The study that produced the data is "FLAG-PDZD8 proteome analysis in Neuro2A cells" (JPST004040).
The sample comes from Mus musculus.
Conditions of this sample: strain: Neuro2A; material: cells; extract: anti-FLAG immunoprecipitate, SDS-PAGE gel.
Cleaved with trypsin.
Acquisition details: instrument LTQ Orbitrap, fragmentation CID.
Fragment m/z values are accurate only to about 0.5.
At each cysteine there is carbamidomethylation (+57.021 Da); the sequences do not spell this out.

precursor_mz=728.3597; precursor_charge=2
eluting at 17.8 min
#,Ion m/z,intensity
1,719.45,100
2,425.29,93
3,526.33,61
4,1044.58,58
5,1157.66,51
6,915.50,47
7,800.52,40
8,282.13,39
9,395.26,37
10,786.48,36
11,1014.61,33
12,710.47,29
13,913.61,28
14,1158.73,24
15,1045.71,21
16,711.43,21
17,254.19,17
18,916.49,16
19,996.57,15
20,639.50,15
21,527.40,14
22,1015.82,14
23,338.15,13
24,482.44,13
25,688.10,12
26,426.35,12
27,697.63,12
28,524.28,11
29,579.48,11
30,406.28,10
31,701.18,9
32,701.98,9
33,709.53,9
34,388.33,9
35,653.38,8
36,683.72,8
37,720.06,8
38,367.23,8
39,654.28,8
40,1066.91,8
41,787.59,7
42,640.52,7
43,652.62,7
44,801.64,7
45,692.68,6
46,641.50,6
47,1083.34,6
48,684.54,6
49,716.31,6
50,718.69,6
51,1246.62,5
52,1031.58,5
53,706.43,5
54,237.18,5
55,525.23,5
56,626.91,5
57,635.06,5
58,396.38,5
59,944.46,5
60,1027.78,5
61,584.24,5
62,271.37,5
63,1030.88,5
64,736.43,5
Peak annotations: none
Putative IDs: unassigned
Measured neutral mass: 1454.705 Da